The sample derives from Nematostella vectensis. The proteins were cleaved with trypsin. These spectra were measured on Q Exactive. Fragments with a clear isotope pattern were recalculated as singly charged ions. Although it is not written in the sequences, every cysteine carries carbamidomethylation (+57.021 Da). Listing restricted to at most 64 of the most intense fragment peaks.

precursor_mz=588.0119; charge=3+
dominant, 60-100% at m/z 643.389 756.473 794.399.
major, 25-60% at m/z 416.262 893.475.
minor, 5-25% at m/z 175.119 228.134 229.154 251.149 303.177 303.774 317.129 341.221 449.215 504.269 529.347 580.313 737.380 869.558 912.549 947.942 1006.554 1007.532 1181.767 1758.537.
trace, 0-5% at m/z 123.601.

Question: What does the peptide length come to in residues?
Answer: 15 amino acid residues.

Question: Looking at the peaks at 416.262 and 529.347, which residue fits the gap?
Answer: They sit 113.085 apart, and that matches leucine or isoleucine (L/I) (residue mass 113.084).

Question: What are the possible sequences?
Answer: LHESIVDVIINLLQR (secure, 99%)

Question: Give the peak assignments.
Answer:
175.119	y1
228.134	internal IN
251.149	b2
303.177	y2
341.221	internal IIN
416.262	y3
449.215	b4-H2O
529.347	y4
580.313	b5
643.389	y5
756.473	y6
794.399	b7
869.558	y7
893.475	b8
1006.554	b9

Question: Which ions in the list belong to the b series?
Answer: b2, b5, b7, b8 and b9.

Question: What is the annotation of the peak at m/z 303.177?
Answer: You are looking at y2 at m/z 303.177, which corresponds to the last 2 residues (QR), charge 1+.

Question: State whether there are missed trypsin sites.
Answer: Count: 0.

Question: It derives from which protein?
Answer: dynamin GTPase (NEMVEDRAFT_v1g191557, A7SN34), residues 468 to 482.